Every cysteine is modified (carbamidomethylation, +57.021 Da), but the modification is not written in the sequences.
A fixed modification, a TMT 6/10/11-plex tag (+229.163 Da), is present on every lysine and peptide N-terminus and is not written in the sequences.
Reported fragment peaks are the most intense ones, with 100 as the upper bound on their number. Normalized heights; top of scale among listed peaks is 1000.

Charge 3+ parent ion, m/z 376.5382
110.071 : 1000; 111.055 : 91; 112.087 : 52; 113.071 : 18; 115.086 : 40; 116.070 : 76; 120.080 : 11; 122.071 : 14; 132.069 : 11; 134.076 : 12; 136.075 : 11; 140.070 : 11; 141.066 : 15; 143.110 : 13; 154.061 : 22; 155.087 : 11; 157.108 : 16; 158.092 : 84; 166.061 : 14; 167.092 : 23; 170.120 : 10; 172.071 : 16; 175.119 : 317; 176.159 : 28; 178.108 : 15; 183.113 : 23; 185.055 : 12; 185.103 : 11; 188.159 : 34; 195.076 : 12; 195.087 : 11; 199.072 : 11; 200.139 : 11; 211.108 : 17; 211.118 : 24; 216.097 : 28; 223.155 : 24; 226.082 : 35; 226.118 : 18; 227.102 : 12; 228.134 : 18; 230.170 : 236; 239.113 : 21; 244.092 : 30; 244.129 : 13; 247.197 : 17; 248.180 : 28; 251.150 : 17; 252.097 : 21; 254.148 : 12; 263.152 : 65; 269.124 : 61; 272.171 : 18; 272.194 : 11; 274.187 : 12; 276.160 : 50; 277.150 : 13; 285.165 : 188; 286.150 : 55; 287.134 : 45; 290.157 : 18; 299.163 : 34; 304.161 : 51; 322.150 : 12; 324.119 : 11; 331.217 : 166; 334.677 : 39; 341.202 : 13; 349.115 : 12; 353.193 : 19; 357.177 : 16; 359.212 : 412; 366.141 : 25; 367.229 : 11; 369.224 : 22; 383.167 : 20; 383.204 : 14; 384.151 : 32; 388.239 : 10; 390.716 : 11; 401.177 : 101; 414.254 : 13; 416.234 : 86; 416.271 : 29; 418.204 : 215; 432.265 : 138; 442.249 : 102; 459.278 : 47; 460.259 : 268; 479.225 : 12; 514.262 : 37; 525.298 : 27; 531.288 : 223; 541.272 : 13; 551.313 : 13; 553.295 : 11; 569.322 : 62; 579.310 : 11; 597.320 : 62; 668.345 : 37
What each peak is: 175.12 (y_1) | 304.16 (y_2) | 418.20 (y_3) | 531.29 (y_4) | 668.35 (y_5) | 334.68 (y_5^2) | 359.21 (b_1) | 460.26 (b_2) | 597.32 (b_3) | 299.16 (b_3^2) | 157.11 (y_1-18) | 158.09 (y_1-17) | 286.15 (y_2-18) | 287.13 (y_2-17) | 401.18 (y_3-17) | 514.26 (y_4-17) | 442.25 (b_2-18) | 579.31 (b_3-18) | 290.16 (b_3-18^2) | 331.22 (a_1) | 432.27 (a_2) | 569.32 (a_3) | 200.14 (LN-28 internal) | 211.12 (TH-28 internal) | 216.10 (NE-28 internal) | 223.16 (HL-28 internal) | 226.08 (NE-18 internal) | 228.13 (LN internal) | 239.11 (TH internal) | 244.09 (NE internal) | 251.15 (HL internal) | 357.18 (LNE internal) | 110.07 (immonium H) | 112.09 (immonium R-17) | 230.17 (cleaved tag)
First choice: ETHLNER
Confidence in the match: 99%
Not ruled out: n/a
PTMs: only the fixed ones; Elemental formula: C44[13C]4H79N14[15N]O16; Explained intensity: 72%; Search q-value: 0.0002; Organism: Homo sapiens; Residues the ladder does not order: none

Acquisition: The sample was sourced from Homo sapiens. Recorded for this sample: strain: MIA PaCa-2; material: cells. The peptides result from digestion with trypsin. Spectra from Q Exactive.